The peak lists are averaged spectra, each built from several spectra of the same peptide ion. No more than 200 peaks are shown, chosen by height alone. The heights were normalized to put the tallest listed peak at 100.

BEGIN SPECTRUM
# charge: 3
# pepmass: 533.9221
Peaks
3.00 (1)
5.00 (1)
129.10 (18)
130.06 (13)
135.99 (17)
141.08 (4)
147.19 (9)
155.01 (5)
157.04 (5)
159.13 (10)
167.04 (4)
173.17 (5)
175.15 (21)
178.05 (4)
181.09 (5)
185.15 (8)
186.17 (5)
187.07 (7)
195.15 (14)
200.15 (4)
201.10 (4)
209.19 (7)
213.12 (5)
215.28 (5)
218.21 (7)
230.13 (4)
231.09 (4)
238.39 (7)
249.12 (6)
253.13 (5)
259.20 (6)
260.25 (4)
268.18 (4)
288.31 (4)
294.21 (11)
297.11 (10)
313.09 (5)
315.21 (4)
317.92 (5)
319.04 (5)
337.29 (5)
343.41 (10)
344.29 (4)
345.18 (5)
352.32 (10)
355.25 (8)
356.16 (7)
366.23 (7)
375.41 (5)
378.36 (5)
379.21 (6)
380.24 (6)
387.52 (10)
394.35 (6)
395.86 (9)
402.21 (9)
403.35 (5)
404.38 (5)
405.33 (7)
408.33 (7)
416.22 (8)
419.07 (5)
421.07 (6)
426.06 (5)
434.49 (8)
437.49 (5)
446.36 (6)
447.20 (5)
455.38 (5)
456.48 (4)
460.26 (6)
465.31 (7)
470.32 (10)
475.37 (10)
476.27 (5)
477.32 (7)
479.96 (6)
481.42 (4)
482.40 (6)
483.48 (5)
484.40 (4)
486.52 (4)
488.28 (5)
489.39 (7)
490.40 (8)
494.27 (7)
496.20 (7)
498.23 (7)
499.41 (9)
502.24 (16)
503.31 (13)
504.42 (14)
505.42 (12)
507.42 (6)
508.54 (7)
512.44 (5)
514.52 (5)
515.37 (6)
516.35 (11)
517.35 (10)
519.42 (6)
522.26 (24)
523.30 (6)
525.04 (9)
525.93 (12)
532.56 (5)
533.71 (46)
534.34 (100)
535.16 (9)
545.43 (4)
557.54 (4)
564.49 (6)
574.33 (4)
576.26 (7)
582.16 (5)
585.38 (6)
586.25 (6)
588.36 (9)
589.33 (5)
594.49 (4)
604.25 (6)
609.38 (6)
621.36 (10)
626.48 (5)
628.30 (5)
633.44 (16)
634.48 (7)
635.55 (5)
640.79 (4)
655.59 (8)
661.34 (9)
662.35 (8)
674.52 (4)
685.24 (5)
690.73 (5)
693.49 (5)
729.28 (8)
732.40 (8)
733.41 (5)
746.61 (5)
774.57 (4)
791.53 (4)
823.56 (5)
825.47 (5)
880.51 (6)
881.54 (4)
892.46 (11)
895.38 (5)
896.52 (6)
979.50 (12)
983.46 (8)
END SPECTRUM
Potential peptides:
1. GHVNNVSC[+57.0215]VMFHAK | near certain, 99%
Modifications: carbamidomethylation on C8
Formula: C68H106N22O19S2
Share of listed intensity explained: 16%
Fragment ions: 147.19 y1+ +K, 218.21 y2+ +A, 355.25 y3+ +H, 502.24 y4+ +F, 633.44 y5+ +M, 732.40 y6+ +V, 892.46 y7+ +C[+57.0215], 979.50 y8+ +S, 490.40 y8++, 195.15 b2+ +GH, 294.21 b3+ +V, 408.33 b4+ +N, 522.26 b5+ +N, 621.36 b6+ +V, 200.15 y2-H2O+, 337.29 y3-H2O+, 523.30 b5+ 13C, 634.48 y5+ 13C

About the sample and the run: The origin of the sample is Zea mays. The method of fragmentation was HCD. Expect fragment mass errors of up to 0.5 m/z.